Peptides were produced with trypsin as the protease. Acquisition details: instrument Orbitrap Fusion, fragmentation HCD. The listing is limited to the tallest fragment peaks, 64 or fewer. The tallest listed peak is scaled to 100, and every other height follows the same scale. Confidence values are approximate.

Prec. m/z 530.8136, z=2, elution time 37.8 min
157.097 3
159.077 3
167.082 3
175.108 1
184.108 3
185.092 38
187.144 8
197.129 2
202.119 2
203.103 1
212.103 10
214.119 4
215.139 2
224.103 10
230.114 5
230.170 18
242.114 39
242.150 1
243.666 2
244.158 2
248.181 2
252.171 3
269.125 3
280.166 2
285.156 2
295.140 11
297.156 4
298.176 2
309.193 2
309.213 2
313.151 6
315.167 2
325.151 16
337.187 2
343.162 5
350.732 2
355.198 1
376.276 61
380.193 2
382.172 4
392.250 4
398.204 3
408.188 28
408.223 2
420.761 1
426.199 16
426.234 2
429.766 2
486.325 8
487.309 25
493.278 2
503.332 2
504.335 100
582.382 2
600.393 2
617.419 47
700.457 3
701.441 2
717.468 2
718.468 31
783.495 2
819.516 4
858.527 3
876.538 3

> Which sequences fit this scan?
[Acetyl]-AAGTTLQK[TMT6plex]
Est. probability: 99%

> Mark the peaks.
{"157.097": "a2", "159.077": "int(GT)", "167.082": "b2-18", "175.108": "int(TT-28)", "185.092": "b2", "187.144": "int(TL-28)", "197.129": "int(TL-18)", "203.103": "int(TT)", "212.103": "int(AGT-18)", "214.119": "a3", "215.139": "int(TL)", "224.103": "b3-18", "230.114": "int(AGT)", "230.170": "tag ion", "242.114": "b3", "242.150": "int(LQ)", "315.167": "a4", "325.151": "b4-18", "343.162": "b4", "350.732": "y4-18^2+", "376.276": "y1", "426.199": "b5-18", "429.766": "y6-18^2+", "486.325": "y2-18", "487.309": "y2-17", "504.335": "y2", "600.393": "y3-17", "617.419": "y3", "700.457": "y4-18", "701.441": "y4-17", "718.468": "y4", "819.516": "y5", "858.527": "y6-18", "876.538": "y6"}

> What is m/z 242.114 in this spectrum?
The annotation at m/z 242.114 is b3, which stands for the first 3 residues (AAG), charge 1+.

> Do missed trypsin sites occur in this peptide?
Missed sites: 0.

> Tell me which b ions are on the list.
b2, b3 and b4.

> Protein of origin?
vesicle-fusing ATPase (Vps4, Q9Y162), residues 2 to 9.